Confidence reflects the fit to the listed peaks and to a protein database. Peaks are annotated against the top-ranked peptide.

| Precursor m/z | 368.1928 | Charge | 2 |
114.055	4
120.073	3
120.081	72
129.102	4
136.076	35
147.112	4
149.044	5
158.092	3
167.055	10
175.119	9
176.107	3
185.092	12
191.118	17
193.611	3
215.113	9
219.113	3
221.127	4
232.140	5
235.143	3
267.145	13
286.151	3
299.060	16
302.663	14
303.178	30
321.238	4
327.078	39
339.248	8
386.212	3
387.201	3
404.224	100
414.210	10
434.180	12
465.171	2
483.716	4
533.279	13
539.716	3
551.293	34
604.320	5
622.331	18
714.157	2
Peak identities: 175.119 (y1 +R), 232.140 (y2 +G), 303.178 (y3 +A), 404.224 (y4 +T), 551.293 (y5 +F), 622.331 (y6 +A), 114.055 (b1 +[Acetyl]-A), 185.092 (b2 +A), 158.092 (y1-NH3), 215.113 (y2-NH3), 286.151 (y3-NH3), 386.212 (y4-H2O), 387.201 (y4-NH3), 193.611 (y4-H2O^2), 533.279 (y5-H2O), 267.145 (y5-H2O^2), 604.320 (y6-H2O), 302.663 (y6-H2O^2), 191.118 (AF-CO internal), 219.113 (AF internal), 120.081 (immonium F)
Peptide matches:
#1 [Acetyl]-AAFTAGR [99%]
Modifications: acetylation on the N-terminus | Calculated monoisotopic mass: 734.3711 Da | Precursor error: -0.1 ppm | Share of listed intensity explained: 69% | Bond coverage: 6 of 6 | Taxon: Homo sapiens | Measured neutral mass: 734.371 Da

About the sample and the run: In terms of species, the sample is from Homo sapiens. Digested with trypsin. Fragmentation was done with HCD.